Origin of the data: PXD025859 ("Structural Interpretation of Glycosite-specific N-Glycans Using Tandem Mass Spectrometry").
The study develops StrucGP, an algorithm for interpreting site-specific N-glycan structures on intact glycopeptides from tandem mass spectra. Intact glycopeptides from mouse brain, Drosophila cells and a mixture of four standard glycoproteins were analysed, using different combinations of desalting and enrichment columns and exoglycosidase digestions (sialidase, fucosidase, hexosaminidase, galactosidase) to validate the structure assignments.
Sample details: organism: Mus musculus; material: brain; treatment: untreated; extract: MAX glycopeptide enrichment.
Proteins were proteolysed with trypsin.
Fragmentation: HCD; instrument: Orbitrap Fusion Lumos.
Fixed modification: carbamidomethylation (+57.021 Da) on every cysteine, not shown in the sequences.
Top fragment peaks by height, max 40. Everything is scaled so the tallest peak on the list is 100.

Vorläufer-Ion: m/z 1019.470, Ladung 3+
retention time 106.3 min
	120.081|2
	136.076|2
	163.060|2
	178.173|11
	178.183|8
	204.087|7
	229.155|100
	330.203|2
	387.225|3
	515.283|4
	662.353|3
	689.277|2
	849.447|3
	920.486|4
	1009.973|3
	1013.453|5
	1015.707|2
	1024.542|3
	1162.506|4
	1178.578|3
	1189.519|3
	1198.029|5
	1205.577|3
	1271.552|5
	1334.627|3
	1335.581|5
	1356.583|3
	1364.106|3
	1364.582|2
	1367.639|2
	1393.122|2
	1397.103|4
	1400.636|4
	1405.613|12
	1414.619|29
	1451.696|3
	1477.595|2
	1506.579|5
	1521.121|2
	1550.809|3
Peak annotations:
- y2 +PL, 229.16
- y3 +T, 330.20
- y4 +G, 387.23
- y5 +Q, 515.28
- y6 +F, 662.35
- y24++, 1334.63
- b20++, 1162.51
- b21++ +A, 1198.03
- b22++ +F, 1271.55
- b23++ +Q, 1335.58
- b24++ +G, 1364.11
- b25++ +T, 1414.62
- b21-NH3++, 1189.52
- b25-H2O++, 1405.61
- parent-H2O+++, 1013.45
- F immonium, 120.08
- Y immonium, 136.08
Sequences that fit:
#1 EMQENDASMQNVVFDYLHATAFQGTPL	highly likely, 90%
Backbone bonds with an ion: 7 of 26
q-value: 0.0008
Species: Mus musculus
Stretches of unproven order: E1-Q3, E4-T20, P26-L27